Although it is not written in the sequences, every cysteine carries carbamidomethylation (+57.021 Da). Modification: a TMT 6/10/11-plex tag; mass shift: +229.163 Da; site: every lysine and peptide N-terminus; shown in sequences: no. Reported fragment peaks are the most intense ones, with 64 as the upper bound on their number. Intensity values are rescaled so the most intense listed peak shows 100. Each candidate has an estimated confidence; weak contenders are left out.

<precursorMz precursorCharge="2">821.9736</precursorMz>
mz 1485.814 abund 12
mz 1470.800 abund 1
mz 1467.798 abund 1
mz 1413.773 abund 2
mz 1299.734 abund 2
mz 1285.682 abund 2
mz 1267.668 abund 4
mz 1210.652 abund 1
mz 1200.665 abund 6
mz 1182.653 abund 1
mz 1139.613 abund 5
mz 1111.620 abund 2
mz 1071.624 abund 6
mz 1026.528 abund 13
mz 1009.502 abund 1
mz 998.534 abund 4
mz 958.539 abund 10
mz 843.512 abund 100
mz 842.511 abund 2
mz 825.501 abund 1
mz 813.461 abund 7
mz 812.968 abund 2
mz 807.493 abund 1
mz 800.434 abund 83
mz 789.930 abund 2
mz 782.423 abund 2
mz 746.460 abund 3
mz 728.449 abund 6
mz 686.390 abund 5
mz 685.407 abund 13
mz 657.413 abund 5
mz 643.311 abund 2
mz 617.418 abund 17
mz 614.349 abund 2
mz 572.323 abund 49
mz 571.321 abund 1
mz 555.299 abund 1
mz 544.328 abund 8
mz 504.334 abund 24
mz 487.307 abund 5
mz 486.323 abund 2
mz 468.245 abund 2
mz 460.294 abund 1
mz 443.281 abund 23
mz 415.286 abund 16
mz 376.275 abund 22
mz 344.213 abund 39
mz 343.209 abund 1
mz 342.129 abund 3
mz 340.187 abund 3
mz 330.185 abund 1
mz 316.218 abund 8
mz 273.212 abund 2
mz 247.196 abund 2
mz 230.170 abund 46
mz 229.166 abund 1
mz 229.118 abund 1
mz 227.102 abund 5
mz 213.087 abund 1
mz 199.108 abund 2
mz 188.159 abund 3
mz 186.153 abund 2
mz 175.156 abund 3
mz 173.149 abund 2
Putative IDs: {"NVELDPEIQK": "50%", "NVEIDPEIQK": "50%"}
I/L variants: identical fragment masses.
Observed mass: 1641.933 Da
Peak labels, taking the likeliest candidate: 843.512 y5+, 800.434 b5+, 572.323 b3+, 230.170 whole tag, 344.213 b1+, 504.334 y2+, 443.281 b2+, 376.275 y1+, 617.418 y3+, 415.286 a2+, 685.407 b4+, 1026.528 b7+, 958.539 y6+, 544.328 a3+, 316.218 a1+, 813.461 prec-NH3++, 1200.665 y8+, 1071.624 y7+, 728.449 y4-H2O+, 657.413 a4+, 227.102 internal PE, 1139.613 b8+, 487.307 y2-NH3+, 1267.668 b9+, 998.534 a7+, 342.129 internal DPE, 746.460 y4+, 340.187 internal PEI, 1111.620 a8+, 1299.734 y9+, 486.323 y2-H2O+, 782.423 b5-H2O+, 199.108 internal PE-CO, 468.245 internal PEIQ, 812.968 prec-H2O++, 229.118 internal VE, 555.299 b3-NH3+, 825.501 y5-H2O+, 1009.502 b7-NH3+, 1182.653 y8-H2O+, 213.087 internal DP

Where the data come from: Species sampled: Mus musculus. Recorded for this sample: strain: C57BL/6J; genotype: wild type. Enzyme: trypsin. The instrument in this experiment was Orbitrap Fusion Lumos.